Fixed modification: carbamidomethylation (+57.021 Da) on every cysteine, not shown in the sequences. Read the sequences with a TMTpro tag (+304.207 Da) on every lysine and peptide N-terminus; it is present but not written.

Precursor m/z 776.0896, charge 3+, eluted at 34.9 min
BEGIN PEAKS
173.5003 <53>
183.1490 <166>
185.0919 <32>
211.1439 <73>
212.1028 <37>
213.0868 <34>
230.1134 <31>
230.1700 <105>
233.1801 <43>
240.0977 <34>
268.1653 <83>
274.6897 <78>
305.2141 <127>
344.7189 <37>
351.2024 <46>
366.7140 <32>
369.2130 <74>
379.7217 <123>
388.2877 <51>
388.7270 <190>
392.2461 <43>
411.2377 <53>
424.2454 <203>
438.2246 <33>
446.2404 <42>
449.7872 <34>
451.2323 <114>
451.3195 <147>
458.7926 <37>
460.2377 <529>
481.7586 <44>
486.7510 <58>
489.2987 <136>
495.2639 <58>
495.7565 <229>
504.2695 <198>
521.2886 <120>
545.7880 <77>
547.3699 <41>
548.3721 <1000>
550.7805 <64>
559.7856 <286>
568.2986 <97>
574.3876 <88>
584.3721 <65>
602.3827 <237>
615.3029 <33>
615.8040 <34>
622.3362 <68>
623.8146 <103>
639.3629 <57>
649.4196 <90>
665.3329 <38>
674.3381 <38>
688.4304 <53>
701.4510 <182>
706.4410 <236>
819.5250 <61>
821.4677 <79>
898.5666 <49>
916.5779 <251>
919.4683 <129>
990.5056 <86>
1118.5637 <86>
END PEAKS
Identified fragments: 451.3195 y1 +K; 548.3721 y2 +P; 274.6897 y2++; 649.4196 y3 +T; 706.4410 y4 +G; 819.5250 y5 +L; 916.5779 y6 +P; 458.7926 y6++; 392.2461 b1 +S; 521.2886 b2 +E; 622.3362 b3 +T; 688.4304 y4-H2O; 344.7189 y4-H2O++; 898.5666 y6-H2O; 449.7872 y6-H2O++; 268.1653 int(PLG); 369.2130 int(TPLG); 305.2141 whole tag
Suggested sequence: SETM(ox)VNAQQTPLGTPK, confident, 99%
PTMs: oxidation on M4; Precursor error: -1.1 ppm; Backbone bonds with an ion: 9 of 15; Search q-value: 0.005; Protein: Paralemmin-1 (Palm, Q920Q0); Protein's organism: Rattus norvegicus; Order taken from the database: M4-T10

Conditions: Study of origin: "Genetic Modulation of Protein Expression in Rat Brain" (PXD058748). The sample originates from Rattus norvegicus. The sample: material: whole brain. Proteins were subjected to digestion with trypsin. Fragmentation by HCD; spectra measured on Orbitrap Fusion.